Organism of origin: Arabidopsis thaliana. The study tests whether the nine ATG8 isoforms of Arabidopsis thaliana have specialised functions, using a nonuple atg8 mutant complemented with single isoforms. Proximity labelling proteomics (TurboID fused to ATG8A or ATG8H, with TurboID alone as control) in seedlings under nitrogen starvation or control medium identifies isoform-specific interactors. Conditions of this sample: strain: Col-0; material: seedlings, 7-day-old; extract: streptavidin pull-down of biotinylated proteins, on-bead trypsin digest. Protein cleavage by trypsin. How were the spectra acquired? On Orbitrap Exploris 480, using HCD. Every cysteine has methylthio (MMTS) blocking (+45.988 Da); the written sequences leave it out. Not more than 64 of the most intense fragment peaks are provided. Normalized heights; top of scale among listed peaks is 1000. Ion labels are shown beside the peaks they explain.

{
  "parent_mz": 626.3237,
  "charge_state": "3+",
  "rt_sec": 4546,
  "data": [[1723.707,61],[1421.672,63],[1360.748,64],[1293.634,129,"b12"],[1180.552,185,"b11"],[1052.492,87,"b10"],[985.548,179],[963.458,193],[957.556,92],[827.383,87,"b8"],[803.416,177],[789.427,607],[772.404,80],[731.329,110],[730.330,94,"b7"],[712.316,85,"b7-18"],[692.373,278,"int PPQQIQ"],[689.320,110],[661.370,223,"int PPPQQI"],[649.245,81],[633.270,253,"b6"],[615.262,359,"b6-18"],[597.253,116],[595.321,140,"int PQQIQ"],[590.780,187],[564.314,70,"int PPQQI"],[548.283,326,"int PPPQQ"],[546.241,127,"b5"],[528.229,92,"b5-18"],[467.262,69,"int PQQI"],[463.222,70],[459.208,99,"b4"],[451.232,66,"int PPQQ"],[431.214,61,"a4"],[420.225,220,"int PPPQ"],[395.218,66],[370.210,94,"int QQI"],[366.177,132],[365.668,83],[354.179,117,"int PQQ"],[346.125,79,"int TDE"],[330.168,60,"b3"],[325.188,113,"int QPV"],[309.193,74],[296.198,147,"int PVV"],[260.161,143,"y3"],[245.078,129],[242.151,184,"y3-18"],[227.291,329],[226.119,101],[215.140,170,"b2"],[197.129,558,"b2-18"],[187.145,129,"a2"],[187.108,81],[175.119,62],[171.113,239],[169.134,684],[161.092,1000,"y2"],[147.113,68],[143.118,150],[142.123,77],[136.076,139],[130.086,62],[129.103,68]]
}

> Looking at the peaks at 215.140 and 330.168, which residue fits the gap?
Here the gap is 115.028, a match for aspartate (D) with its residue mass of 115.027.

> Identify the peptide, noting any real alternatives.
- LTDESSPPPQQIQPVVAA - 0.99

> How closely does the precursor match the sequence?
Theoretical m/z 626.3265; mass error -4.5 ppm.

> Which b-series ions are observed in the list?
b2, b3, b4, b5, b6, b7, b8, b10, b11 and b12.